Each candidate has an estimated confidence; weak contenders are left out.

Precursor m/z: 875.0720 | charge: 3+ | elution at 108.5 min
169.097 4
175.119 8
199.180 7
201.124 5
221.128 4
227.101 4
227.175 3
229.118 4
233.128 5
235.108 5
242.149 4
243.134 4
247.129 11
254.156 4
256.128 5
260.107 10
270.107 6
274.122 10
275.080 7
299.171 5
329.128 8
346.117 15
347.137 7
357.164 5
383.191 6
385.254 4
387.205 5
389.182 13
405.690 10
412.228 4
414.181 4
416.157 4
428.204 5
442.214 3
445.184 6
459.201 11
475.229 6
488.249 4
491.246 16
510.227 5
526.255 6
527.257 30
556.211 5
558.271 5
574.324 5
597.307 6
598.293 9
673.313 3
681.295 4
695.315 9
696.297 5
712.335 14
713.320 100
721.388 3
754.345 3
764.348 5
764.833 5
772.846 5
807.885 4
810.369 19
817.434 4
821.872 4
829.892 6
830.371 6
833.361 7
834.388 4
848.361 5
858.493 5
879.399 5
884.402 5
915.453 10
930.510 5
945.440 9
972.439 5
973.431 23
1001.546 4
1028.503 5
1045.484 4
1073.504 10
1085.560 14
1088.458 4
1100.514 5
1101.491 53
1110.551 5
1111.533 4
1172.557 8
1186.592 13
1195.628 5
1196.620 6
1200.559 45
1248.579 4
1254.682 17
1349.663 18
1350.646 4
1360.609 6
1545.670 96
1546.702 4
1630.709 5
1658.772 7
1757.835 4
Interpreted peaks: y2 +LD (247.129); b4 (412.228); b5 +N[Deamidated] (527.257); b6 +A (598.293); b7 +D (713.320); b7++ (357.164); b8 +P (810.369); b8++ (405.690); b9 +Y (973.431); b10 +Q (1101.491); b11 +V (1200.559); b12 +C[Carbamidomethyl] (1360.609); b14 +NA (1545.670); b15 +I (1658.772); b15++ (829.892); b16 +V (1757.835); y2-H2O (229.118); y7-H2O (848.361); b5-NH3 (510.227); b7-H2O (695.315); b7-NH3 (696.297); b14-H2O++ (764.348); b14-NH3++ (764.833); a9 (945.440); a10 (1073.504); internal-LL-CO (199.180); internal-LL (227.175); internal-PSA (256.128); internal-VC[Carbamidomethyl] (260.107); internal-C[Carbamidomethyl]L (274.122); internal-C[Carbamidomethyl]N (275.080); internal-NAI (299.171); internal-VC[Carbamidomethyl]S-H2O (329.128); internal-C[Carbamidomethyl]NA (346.117); internal-VC[Carbamidomethyl]S (347.137); internal-C[Carbamidomethyl]LL (387.205); internal-PYQ (389.182); internal-VC[Carbamidomethyl]NA (445.184); internal-C[Carbamidomethyl]NAI (459.201); internal-PYQV (488.249)
Rank 1: RPSAN[Deamidated]ADPYQVC[Carbamidomethyl]NAIVC[Carbamidomethyl]SVC[Carbamidomethyl]LLD
Est. probability: 98%
Competing matches: nothing close
Molecular formula: C109H175N31O38S3 | Precursor mass error: +2.5 ppm | Bonds covered: 13 of 22 | Protein match: Glutamine synthetase (g.12758, A0A1B6FKB6) | Position in protein: 372-394 | Observed mass: 2622.194 Da

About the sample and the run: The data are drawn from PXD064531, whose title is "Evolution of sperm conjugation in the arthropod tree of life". Sample conditions: organism: Cuerna striata; material: spermatostyles (pooled from several males); extract: SDS-PAGE gel slice, in-gel tryptic digest; fraction: gel slice 2. The peptides come from proteins digested with trypsin. The spectra were recorded on Orbitrap Fusion Lumos.